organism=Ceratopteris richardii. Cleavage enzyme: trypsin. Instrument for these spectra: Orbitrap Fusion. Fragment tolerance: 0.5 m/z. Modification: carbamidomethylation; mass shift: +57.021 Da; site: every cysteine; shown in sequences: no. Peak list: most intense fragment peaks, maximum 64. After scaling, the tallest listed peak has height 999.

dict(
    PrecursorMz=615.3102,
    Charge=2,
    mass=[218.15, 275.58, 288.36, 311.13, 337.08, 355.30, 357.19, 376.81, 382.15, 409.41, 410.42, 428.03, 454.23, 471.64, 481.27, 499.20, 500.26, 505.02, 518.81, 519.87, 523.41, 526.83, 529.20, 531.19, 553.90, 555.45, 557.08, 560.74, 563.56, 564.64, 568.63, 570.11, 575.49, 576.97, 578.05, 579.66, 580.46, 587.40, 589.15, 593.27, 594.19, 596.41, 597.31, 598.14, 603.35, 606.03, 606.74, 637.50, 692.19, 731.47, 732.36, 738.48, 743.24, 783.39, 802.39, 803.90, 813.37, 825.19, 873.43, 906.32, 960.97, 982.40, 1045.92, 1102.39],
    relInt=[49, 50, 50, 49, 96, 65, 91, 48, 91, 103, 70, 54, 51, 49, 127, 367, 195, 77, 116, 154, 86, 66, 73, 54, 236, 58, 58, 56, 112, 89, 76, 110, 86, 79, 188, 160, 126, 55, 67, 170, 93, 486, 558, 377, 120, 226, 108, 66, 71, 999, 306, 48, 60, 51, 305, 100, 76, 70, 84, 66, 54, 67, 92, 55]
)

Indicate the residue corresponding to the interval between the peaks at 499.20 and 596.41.
The residue mass of proline (P) is 97.05, which matches the gap of 97.21.

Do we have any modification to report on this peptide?
No, none to report.

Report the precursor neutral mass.
The calculation (m/z − 1.00728) × 2 returns 1228.606 Da.

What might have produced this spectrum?
LAGDAAPAASTER (very strong, 99%)

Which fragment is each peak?
b4 357.19
b6-H2O 481.27
b6 499.20
y11++ 523.41
y5 563.56
b7 596.41
parent-H2O++ 606.74
y7 731.47
y7 M+1 732.36
b9 738.48
y8 802.39
y9 873.43

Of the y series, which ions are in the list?
y5, y7, y8, y9 and y11.

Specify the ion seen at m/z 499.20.
The ion b6 accounts for m/z 499.20: the first 6 residues (LAGDAA), charge 1+.

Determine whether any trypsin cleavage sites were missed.
Missed sites: 0.